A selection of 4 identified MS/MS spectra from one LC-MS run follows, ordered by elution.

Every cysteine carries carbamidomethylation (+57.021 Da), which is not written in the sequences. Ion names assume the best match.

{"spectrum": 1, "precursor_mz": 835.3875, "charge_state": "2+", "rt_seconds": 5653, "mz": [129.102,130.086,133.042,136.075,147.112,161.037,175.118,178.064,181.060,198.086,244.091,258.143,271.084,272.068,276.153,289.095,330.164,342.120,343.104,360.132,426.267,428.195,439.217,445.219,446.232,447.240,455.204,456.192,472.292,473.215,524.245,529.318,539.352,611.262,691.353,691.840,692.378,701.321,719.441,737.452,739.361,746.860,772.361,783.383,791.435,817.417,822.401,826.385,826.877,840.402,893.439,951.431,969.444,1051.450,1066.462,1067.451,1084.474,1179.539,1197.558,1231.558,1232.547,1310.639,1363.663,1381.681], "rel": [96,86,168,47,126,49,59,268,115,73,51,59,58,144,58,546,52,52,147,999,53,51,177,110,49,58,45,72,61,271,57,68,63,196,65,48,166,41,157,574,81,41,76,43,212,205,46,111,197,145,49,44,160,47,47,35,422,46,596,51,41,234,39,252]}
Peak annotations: 147.11 y1 +K, 276.15 y2 +E, 439.22 y3 +Y, 611.26 y5 +GD, 739.36 y6 +K, 840.40 y7 +T, 969.44 y8 +E, 1084.47 y9 +D, 1197.56 y10 +L, 1310.64 y11 +I, 1381.68 y12 +A, 289.10 b2 +CQ, 360.13 b3 +A, 473.22 b4 +I, 701.32 b6 +LD, 1231.56 b11, 129.10 y1-H2O, 130.09 y1-NH3, 258.14 y2-H2O, 822.40 y7-H2O, 951.43 y8-H2O, 1066.46 y9-H2O, 1067.45 y9-NH3, 1179.54 y10-H2O, 1363.66 y12-H2O, 746.86 y13-NH3++, 271.08 b2-H2O, 272.07 b2-NH3, 342.12 b3-H2O, 343.10 b3-NH3, 455.20 b4-H2O, 456.19 b4-NH3, 133.04 a1, 445.22 a4, 826.39 prec-H2O++, 826.88 prec-NH3++, 426.27 int. QAIL, 136.08 imm Y
Leading candidate: CQAILDETKGDYEK
Est. probability: 0.99
Lower-ranked matches: nothing close
Molecular formula: C70H112N18O27S

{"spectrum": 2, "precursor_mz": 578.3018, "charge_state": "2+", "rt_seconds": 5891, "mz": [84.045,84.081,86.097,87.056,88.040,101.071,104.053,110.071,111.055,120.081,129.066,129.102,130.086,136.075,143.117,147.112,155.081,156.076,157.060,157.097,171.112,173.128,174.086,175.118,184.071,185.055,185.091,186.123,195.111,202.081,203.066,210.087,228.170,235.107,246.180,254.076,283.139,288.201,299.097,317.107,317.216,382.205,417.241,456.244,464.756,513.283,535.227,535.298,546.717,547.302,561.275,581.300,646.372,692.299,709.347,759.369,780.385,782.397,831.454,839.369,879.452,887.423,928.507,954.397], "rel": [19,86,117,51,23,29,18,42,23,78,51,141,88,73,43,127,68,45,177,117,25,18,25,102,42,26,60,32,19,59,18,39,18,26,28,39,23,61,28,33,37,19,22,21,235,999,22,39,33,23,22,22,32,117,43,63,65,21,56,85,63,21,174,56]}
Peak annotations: 147.11 y1 +K, 246.18 y2 +V, 317.22 y3 +A, 547.30 y5 +TE, 646.37 y6 +V, 831.45 y8 +GQ, 928.51 y9 +P, 464.76 y9++, 513.28 y10++ +P, 129.10 y1-H2O, 130.09 y1-NH3, 228.17 y2-H2O, 456.24 y9-NH3++, 210.09 b2-H2O, 143.12 int. AV-CO, 155.08 int. PG, 171.11 int. AV, 195.11 int. PP, 283.14 int. PGQ, 382.21 int. PGQV, 84.05 imm E-H2O, 84.08 imm K-NH3, 101.07 imm Q
Leading candidate: [+43.0058]-SPPGQVTEAVK
Est. probability: 0.99
Lower-ranked matches: nothing close
Molecular formula: C49H82N14O18

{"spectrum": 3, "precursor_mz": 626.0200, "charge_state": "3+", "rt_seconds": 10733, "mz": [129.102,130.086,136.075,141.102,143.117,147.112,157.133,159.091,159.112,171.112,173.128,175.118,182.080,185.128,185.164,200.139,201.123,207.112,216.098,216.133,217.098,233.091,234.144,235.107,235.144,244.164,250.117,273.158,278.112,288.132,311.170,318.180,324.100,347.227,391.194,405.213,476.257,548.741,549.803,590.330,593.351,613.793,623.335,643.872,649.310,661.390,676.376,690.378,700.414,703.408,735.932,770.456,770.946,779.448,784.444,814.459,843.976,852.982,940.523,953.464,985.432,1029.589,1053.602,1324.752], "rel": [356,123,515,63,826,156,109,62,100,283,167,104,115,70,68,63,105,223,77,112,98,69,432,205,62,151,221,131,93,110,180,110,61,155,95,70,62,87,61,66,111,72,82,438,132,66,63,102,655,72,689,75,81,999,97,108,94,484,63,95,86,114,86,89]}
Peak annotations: 147.11 y1 +K, 234.14 y2 +S, 347.23 y3 +I, 661.39 y6 +NSL, 1029.59 y10, 593.35 y11++ +R, 643.87 y12++ +T, 700.41 y13++ +I, 735.93 y14++ +A, 779.45 y15++ +S, 852.98 y16++ +F, 171.11 b2 +GL, 318.18 b3 +F, 405.21 b4 +S, 690.38 b7 +AIT, 129.10 y1-H2O, 130.09 y1-NH3, 216.13 y2-H2O, 814.46 y8-NH3, 843.98 y16-H2O++, 549.80 b11-NH3++, 143.12 a2, 157.13 int. AI-CO, 173.13 int. SL-CO, 185.13 int. AI, 201.12 int. SL, 207.11 int. FS-CO, 217.10 int. FS-H2O, 235.11 int. FS
Leading candidate: GLFSAITRPTAVNSLISK selected as M+1
Est. probability: 0.90
Lower-ranked matches: nothing close
Molecular formula: C84H143N23O25

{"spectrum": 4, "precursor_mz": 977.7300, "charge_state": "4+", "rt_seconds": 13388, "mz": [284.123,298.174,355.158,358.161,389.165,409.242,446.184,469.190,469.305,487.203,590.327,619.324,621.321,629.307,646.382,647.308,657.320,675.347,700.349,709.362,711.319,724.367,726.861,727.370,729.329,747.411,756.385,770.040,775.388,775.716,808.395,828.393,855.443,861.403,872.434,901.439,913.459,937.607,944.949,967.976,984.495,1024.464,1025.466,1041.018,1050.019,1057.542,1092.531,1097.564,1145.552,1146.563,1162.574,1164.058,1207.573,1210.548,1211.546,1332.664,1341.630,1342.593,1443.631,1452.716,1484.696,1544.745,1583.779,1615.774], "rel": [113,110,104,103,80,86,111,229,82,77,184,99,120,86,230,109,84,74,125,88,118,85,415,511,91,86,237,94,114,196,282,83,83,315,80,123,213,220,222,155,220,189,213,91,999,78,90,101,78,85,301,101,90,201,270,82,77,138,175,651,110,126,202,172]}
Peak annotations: 590.33 y5, 727.37 y6 +H, 913.46 y7 +W, 984.50 y8 +A, 1097.56 y9 +L, 1452.72 y12 +PEE, 726.86 y12++, 1615.77 y13 +Y, 808.40 y13++, 901.44 y14++ +W, 944.95 y15++ +S, 1050.02 y17++ +PL, 700.35 y17+++, 1162.57 y19++ +PQ, 775.39 y19+++, 487.20 b4, 729.33 b6 +LE, 828.39 b7 +V, 1484.70 b13, 1583.78 b14 +V, 1146.56 b20++, 709.36 y6-H2O, 1041.02 y17-H2O++, 469.19 b4-H2O, 711.32 b6-H2O, 298.17 int. PLS, 358.16 int. LED, 775.72 y19+++ iso1
Leading candidate: ELEDLEVDGQKVEVPQPLSWYPEELAWHTNLSR selected as M+1
Est. probability: 0.90
Lower-ranked matches: nothing close
Molecular formula: C176H264N44O57

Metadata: Species of origin: Homo sapiens. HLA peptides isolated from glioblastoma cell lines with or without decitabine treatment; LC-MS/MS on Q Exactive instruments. Sample conditions: material: glioblastoma cell line cells. Spectra were acquired by HCD fragmentation.